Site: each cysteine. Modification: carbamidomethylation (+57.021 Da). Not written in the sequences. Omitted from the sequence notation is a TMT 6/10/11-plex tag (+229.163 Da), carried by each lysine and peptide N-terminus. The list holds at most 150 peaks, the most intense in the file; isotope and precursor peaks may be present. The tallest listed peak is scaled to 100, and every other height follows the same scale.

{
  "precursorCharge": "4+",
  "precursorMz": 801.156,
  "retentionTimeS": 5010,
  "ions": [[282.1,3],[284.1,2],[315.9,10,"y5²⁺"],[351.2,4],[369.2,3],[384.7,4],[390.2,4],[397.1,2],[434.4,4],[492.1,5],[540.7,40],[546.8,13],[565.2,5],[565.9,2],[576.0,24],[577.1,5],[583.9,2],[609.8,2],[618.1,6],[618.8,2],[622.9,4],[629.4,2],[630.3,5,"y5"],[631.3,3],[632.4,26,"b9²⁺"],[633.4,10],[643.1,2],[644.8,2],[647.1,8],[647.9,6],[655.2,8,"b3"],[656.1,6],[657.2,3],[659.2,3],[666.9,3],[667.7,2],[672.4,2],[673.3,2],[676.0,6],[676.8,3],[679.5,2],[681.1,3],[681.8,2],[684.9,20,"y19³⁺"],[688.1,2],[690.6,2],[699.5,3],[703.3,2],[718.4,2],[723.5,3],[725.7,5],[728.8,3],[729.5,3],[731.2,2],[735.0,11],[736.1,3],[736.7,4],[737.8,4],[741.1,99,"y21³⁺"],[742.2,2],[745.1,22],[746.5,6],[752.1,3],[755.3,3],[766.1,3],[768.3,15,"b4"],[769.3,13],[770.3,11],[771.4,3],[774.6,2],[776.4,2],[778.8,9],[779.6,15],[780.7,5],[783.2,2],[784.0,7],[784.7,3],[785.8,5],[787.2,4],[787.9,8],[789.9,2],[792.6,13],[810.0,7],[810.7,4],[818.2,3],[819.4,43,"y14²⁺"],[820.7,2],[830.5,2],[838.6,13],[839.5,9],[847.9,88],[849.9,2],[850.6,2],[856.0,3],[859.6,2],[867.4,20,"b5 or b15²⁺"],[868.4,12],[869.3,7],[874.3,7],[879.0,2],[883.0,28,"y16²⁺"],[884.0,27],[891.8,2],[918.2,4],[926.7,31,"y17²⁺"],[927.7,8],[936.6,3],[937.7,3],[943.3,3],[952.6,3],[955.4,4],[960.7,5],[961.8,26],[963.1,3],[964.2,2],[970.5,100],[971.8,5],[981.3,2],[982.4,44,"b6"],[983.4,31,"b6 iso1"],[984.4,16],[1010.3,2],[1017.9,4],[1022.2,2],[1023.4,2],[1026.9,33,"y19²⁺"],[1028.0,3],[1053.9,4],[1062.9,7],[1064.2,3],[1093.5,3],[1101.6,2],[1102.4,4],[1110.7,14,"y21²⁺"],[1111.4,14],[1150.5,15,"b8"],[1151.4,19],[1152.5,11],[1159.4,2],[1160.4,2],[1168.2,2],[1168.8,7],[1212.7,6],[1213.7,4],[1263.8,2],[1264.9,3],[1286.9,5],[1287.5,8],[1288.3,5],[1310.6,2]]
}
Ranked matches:
* YMMIVDPAISSAGPAGSYRPYDEGLRR (0.99)
PTMs: only the fixed ones
Elemental formula: C138[13C]4H222N37[15N]O42S2
Explained intensity: 33%
Taxon: Mus musculus
Precursor neutral mass: 3200.595 Da
Order taken from the database: Y1-M3, V5-D6, P7-A8, A12-G13, P14-D22, E23-R27

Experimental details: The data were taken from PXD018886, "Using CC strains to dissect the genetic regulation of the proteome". This sample is of Mus musculus origin. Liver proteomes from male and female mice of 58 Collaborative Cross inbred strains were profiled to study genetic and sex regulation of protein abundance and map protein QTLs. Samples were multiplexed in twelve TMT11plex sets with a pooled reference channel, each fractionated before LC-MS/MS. Peptides were generated by digestion with trypsin. Spectra were acquired by CID fragmentation; the instrument was Orbitrap Fusion Lumos. Fragments were measured at unit resolution, so match them within 0.5 m/z.